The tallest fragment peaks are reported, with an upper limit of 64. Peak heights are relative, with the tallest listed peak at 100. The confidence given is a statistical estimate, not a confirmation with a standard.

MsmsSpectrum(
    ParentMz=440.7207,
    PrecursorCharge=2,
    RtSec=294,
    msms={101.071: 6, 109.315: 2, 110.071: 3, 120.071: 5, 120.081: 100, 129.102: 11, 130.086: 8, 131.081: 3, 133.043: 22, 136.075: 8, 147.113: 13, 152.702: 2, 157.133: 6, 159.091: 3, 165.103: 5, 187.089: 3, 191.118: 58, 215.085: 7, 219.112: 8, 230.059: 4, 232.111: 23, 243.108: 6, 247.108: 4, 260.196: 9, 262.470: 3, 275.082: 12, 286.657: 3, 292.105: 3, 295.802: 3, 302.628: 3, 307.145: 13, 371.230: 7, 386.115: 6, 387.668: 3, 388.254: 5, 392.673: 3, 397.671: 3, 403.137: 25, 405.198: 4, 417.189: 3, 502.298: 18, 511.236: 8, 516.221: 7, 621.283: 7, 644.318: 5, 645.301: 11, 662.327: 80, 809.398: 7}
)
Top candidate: AFC(+57.02)NQLK, 0.99
Calculated monoisotopic mass: 879.4273 Da
Precursor error: -0.5 ppm
Backbone bonds with an ion: 6 of 6
Peak annotations: [(120.081, "imm(F)"), (662.327, "y5"), (191.118, "a2"), (403.137, "internal C(+57.02)NQ"), (133.043, "imm(C(cam))"), (502.298, "y4"), (147.113, "y1"), (275.082, "internal C(+57.02)N"), (645.301, "y5-NH3"), (129.102, "y1-H2O"), (260.196, "y2"), (130.086, "y1-NH3"), (219.112, "b2"), (809.398, "y6"), (371.230, "y3-NH3"), (516.221, "internal C(+57.02)NQL"), (101.071, "imm(Q)"), (243.108, "internal NQ"), (388.254, "y3"), (405.198, "y6++")]

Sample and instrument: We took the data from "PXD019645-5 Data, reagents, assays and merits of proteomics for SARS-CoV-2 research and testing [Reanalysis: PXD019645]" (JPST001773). Proteins were cut into peptides with trypsin. The data come from Orbitrap Fusion Lumos.